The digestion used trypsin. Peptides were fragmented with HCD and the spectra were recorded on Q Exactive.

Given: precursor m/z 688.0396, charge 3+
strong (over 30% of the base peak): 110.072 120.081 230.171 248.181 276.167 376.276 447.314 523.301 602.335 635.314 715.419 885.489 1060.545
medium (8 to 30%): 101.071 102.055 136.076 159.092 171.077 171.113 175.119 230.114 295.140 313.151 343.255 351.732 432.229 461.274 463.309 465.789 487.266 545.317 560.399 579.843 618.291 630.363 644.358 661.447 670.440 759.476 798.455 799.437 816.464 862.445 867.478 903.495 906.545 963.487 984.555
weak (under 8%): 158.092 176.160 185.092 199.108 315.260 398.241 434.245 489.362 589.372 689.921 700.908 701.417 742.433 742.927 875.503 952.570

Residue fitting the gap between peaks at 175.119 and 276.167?
With a residue mass of 101.048, threonine (T) matches the gap of 101.048.

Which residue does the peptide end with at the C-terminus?
Arginine, symbol R.

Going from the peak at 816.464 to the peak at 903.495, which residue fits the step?
Gap: 87.031 | Match: serine (S) | Residue mass: 87.032

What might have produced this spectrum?
[+229.1629]-SDLGLTSVPTNIPFDTR 99%

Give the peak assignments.
120.081 Imm-F; 158.092 y1-NH3; 171.113 LG internal; 175.119 y1; 199.108 PT internal; 230.171 intact tag; 276.167 y2; 295.140 PTN-H2O internal; 313.151 PTN internal; 432.229 b2; 545.317 b3; 602.335 b4; 618.291 y5-NH3; 635.314 y5; 715.419 b5; 798.455 b6-H2O; 816.464 b6; 862.445 y7; 875.503 a7; 885.489 b7-H2O; 903.495 b7; 963.487 y8; 984.555 b8-H2O; 1060.545 y9

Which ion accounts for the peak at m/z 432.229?
m/z 432.229 is b2: the first 2 residues (SD), charge 1+.

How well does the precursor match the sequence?
Calculated m/z: 688.0388; error: +1.2 ppm.

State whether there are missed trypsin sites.
No.